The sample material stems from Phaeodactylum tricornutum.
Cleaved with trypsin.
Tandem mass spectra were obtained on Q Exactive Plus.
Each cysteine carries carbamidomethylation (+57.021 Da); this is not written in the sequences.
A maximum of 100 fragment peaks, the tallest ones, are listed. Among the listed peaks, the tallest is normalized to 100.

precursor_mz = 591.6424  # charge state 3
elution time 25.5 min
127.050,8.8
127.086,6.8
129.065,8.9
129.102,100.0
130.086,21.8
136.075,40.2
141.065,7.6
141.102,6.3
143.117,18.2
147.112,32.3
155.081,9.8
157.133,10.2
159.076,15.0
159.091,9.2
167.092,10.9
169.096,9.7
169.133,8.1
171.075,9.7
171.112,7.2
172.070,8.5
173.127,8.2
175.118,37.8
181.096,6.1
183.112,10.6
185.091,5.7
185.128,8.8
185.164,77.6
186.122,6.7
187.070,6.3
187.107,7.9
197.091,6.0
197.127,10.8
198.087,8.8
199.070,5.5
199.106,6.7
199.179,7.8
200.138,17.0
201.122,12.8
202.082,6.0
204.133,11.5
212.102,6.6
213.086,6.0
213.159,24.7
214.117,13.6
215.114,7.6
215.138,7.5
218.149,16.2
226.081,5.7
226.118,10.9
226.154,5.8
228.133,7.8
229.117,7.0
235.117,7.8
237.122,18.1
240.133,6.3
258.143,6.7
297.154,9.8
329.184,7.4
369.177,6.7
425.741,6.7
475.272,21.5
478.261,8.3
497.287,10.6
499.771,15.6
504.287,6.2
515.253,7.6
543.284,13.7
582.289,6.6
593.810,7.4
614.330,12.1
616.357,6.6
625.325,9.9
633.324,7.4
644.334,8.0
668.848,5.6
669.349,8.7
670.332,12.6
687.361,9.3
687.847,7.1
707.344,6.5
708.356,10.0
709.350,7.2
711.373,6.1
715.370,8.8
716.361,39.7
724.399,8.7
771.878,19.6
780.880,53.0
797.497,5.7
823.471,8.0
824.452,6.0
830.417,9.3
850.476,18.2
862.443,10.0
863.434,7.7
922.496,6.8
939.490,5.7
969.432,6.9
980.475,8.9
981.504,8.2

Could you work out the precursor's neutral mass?
1771.905 Da, i.e. (m/z − 1.00728) × 3.

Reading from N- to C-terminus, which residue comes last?
Arginine, symbol R.

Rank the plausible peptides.
LVEGSTTSPTLPDGSRR, probability 99%

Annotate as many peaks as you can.
y1 at 175.12, y4 at 475.27, y9++ at 499.77, y10++ at 543.28, y11++ at 593.81, y12++ at 644.33, y13++ at 687.85, y14++ at 716.36, y15++ at 780.88, y16++ at 830.42, b2 at 213.16, y9-NH3 at 981.50, y15-H2O++ at 771.88, b7-H2O at 670.33, a2 at 185.16

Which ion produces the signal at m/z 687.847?
m/z 687.847, ion y13++, the last 13 residues (STTSPTLPDGSRR), charge 2+.

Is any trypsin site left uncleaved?
It contains 1, located after R16.

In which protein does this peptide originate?
Dynein heavy chain, cytoplasmic (DHC1, B7GDZ2), residues 3951 to 3967.